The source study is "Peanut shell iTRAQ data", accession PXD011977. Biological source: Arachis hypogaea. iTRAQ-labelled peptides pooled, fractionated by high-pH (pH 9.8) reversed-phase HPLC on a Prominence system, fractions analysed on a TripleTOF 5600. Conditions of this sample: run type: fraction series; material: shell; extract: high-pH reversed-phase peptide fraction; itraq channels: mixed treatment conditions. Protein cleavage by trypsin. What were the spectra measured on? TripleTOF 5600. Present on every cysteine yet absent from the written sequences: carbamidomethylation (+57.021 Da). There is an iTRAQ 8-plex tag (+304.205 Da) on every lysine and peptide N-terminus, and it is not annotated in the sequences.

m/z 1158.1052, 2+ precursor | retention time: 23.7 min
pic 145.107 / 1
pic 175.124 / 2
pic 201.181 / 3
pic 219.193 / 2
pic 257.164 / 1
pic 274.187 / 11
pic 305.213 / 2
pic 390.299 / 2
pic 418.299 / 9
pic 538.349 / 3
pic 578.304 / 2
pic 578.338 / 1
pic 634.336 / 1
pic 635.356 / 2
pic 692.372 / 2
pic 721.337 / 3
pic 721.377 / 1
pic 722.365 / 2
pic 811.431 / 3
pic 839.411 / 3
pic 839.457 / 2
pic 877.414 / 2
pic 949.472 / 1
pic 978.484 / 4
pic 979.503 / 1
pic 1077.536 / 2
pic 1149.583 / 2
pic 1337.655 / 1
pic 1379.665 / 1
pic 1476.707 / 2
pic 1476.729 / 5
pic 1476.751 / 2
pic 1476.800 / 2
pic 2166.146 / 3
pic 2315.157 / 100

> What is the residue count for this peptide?
It contains 20 residues.

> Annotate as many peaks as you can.
274.187: y2 +VR, 721.337: y7, 978.484: y10 +TGV, 1077.536: y11 +V, 1379.665: y14 +SNT, 1476.729: y15 +P, 418.299: b1 +L, 578.338: b2 +C, 635.356: b3 +G, 692.372: b4 +G, 257.164: y2-17, 390.299: a1, 1149.583: p-17^2, 2315.157: p, 305.213: cleaved tag

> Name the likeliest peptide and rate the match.
1) LCGGFPSNTVTGVSTSGDVR: 99%

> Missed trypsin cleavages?
No missed sites.

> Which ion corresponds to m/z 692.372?
The peak at m/z 692.372 is assigned to b4, which represents the first 4 residues (LCGG), charge 1+.